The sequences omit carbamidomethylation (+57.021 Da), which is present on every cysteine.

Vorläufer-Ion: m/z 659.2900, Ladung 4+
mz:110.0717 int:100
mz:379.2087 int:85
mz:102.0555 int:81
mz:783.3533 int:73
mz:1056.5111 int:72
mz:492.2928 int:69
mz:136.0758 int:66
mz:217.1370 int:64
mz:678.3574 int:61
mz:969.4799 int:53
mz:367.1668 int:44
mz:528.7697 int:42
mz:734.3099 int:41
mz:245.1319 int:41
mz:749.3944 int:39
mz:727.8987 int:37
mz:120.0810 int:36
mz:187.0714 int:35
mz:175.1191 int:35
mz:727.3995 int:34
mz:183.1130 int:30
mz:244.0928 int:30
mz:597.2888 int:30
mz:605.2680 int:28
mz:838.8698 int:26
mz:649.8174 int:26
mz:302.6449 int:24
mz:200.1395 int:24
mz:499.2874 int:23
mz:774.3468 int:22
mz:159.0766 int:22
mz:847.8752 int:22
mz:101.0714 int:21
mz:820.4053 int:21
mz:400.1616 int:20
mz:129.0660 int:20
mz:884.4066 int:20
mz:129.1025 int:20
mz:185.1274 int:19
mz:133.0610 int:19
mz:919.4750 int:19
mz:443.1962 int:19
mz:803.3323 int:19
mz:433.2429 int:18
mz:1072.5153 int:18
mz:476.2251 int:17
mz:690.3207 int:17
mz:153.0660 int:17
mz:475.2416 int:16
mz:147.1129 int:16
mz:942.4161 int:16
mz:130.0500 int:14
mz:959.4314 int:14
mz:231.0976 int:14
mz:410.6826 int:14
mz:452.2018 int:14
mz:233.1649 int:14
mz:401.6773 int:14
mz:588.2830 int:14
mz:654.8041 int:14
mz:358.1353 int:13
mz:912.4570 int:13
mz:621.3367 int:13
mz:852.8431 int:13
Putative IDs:
  QVQHEESTEGEADHSGYAGELGFR isolated at M+1 45%
  Q[Deamidated]VQHEESTEGEADHSGYAGELGFR 25%
  QVQ[Deamidated]HEESTEGEADHSGYAGELGFR 15%
From protein: Ubiquitin recognition factor in ER-associated degradation protein 1 (UFD1, Q92890) | Protein's organism: Homo sapiens
Annotated peaks under the best match:
mz,ion
101.07,a1
102.06,immonium E
110.07,immonium H
120.08,immonium F
129.07,int(AG)
136.08,immonium Y
159.08,int(EG-CO)
175.12,y1
187.07,int(EG)
200.14,a2
231.10,int(TE)
302.64,b5-H2O++
367.17,b6-H2O++
379.21,y3
410.68,b7-H2O++
475.24,b4-H2O
476.23,b4-NH3
492.29,y4
588.28,y11-H2O++
597.29,y11++
605.27,b5-NH3
621.34,y5
654.80,y12++
678.36,y6
690.32,y13++
734.31,b6-NH3
749.39,y7
774.35,y15-H2O++
783.35,y15++
838.87,y16-H2O++
847.88,y16++
852.84,b16-NH3++
912.46,y8
969.48,y9
1056.51,y10

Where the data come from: The sample is from Homo sapiens. Conditions of this sample: strain: HEK293; material: cells; method: SILAC labelling; fraction: 07. Digestion: trypsin. Fragmentation | HCD.